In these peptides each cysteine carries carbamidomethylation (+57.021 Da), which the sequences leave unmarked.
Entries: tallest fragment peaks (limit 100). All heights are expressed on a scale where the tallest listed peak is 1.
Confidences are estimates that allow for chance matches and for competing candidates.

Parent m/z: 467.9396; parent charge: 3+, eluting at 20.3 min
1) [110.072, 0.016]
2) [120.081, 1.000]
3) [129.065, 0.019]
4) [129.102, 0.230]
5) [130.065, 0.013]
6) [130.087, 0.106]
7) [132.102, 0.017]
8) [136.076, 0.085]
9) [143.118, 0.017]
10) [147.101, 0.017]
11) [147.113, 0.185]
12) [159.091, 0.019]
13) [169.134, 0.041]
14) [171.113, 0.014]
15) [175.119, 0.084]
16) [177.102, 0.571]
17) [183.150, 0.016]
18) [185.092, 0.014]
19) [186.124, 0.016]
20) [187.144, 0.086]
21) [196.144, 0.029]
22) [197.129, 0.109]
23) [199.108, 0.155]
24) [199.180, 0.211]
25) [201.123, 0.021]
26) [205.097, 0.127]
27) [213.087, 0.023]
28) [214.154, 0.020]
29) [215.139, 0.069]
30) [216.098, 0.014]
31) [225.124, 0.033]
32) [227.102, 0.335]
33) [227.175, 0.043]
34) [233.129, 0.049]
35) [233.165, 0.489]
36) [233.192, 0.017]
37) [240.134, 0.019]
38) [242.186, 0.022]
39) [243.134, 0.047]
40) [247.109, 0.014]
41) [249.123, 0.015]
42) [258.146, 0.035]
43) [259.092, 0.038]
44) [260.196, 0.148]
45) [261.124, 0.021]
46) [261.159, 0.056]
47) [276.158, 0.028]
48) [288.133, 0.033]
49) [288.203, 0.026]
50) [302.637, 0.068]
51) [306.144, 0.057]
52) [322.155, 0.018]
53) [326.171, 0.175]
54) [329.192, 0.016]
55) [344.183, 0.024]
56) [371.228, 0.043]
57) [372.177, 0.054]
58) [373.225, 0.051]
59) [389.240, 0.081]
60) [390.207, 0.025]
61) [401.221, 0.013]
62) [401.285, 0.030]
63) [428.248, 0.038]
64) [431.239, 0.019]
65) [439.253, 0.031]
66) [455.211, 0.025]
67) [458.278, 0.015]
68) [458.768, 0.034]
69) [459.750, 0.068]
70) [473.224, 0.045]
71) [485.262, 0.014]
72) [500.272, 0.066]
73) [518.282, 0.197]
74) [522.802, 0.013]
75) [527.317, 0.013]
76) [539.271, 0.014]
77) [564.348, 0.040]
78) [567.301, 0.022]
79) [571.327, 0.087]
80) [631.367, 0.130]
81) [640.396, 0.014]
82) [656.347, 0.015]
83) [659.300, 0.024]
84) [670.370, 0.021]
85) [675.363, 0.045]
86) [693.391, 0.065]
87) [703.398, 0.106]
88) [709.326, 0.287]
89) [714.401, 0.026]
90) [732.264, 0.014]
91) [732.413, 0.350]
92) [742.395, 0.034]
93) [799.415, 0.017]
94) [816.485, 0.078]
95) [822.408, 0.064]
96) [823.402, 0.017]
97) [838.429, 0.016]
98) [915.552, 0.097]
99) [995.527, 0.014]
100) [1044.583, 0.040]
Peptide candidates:
  FIPEVIGKEIEK [99%]
Modifications: none
Theoretical neutral mass: 1400.7915 Da
Precursor error: +3.9 ppm
Bond coverage: 9 of 11
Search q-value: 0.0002
Order taken from the database: F1-I2, G7-K8
Ions assigned:
147.11: y1
276.16: y2
389.24: y3
518.28: y4
703.40: y6
816.49: y7
915.55: y8
458.28: y8++
1044.58: y9
522.80: y9++
571.33: y10++
261.16: b2
129.10: y1-H2O
130.09: y1-NH3
258.15: y2-H2O
371.23: y3-H2O
500.27: y4-H2O
233.17: a2
326.17: int. PEV
372.18: int. EIE
428.25: int. IGKE
439.25: int. IPEV
120.08: F immonium

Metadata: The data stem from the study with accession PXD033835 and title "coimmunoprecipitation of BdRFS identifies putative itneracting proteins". Biological source: Brachypodium distachyon. The digesting enzyme was trypsin. Precursors were fragmented using HCD; instrument: Q Exactive HF.